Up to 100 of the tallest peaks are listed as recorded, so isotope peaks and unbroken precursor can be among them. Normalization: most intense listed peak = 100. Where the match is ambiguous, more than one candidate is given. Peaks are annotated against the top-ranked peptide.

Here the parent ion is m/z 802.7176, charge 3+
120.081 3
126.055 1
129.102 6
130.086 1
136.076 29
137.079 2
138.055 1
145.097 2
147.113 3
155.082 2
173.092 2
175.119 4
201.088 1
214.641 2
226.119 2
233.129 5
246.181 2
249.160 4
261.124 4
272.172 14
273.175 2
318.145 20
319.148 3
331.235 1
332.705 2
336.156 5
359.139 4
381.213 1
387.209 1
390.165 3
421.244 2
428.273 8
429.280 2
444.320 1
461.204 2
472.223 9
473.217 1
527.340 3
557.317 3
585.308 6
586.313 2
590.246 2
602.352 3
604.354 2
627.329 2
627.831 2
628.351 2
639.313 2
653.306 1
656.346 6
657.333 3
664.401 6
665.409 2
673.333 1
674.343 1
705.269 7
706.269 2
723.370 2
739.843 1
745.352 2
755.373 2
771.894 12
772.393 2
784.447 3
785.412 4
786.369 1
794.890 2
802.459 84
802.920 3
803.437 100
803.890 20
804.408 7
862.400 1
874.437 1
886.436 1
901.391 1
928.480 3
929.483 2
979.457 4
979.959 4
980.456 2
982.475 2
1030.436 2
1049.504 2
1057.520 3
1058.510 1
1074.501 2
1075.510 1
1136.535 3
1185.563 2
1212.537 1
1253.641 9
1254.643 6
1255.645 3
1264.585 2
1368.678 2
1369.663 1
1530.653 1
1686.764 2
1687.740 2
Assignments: 136.076 immonium Y, 318.145 b3-H2O, 272.172 y2, 1253.641 y10, 428.273 y3, 705.269 int. PYEAED, 1254.643 y10 iso1, 664.401 y5, 336.156 b3, 979.457 y16++, 175.119 y1, 979.959 y16++ iso1, 527.340 y4, 928.480 y7, 319.148 b3-H2O iso1, 390.165 int. PYE, 1255.645 y10 iso2, 1057.520 y8, 137.079 immonium Y iso1, 706.269 int. PYEAED iso1, 332.705 y5++, 980.456 y16++ iso2, 461.204 int. PYEA, 929.483 y7 iso1, 173.092 b2, 627.329 y10++, 627.831 y10++ iso1, 590.246 int. PYEAE, 145.097 a2, 429.280 y3 iso1, 745.352 y18+++, 665.409 y5 iso1, 273.175 y2 iso1, 1368.678 y11, 214.641 y3++, 155.082 b2-H2O
Shortlist: {"ATYIPYEAEDPVEC[Trioxidation]LHVRPR": "90%"}
Modified residues: trioxidation on C14 | Formula: C105H160N28O35S | Theoretical neutral mass: 2405.1322 Da | Precursor mass error: -0.5 ppm | Explained intensity: 32% | Species: Dicentrarchus labrax | Measured neutral mass: 2405.131 Da

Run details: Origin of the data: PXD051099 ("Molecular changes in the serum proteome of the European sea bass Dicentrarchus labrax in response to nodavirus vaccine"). Organism(s): Dicentrarchus labrax. Conditions of this sample: material: blood serum. Cleaved with trypsin. Run on Orbitrap Exploris 480.